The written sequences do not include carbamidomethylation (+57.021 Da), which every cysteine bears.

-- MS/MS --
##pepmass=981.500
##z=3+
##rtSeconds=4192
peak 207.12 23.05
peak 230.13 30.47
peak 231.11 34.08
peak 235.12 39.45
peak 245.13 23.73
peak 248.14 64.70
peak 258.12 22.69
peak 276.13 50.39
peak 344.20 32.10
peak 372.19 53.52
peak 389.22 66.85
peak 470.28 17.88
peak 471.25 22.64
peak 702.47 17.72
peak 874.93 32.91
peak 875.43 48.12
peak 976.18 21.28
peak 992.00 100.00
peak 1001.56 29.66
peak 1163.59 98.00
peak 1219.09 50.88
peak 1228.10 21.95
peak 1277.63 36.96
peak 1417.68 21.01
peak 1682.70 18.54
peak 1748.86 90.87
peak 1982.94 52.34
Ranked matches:
1) QFLVEPFVPHPQETEYYINIHSVR | 90%
PTMs: none
Chemical formula: C138H200N34O38
Monoisotopic mass: 2941.4763 Da
Intensity explained: 87%
Source protein: ATP citrate synthase (ASPBRDRAFT_113999, A0A1L9V0K1)
Location: 123-146
Taxon: Aspergillus brasiliensis
Observed mass: 2941.478 Da
Matched peaks: 992.00 is y16²⁺, 1163.59 is y19²⁺, 1748.86 is y14, 389.22 is b3, 248.14 is a2, 372.19 is b3-NH3, 1982.94 is y16, 1219.09 is y20-H2O²⁺, 276.13 is b2, 875.43 is y14²⁺ iso1, 235.12 is PH internal, 1277.63 is y21²⁺, 874.93 is y14²⁺, 344.20 is y3-NH3, 1001.56 is y8, 245.13 is PF internal, 207.12 is PH-CO internal, 258.12 is b2-H2O, 471.25 is b4-NH3, 1228.10 is y20²⁺, 470.28 is b4-H2O

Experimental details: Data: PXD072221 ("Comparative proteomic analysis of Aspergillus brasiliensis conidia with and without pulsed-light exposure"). Origin (species): Aspergillus brasiliensis CBS 101740. Experimental condition: strain: CBS 101740; material: conidia; treatment: pulsed light; dose: 1.24 J/cm2. Proteolysis: trypsin. These spectra were measured on Q Exactive HF.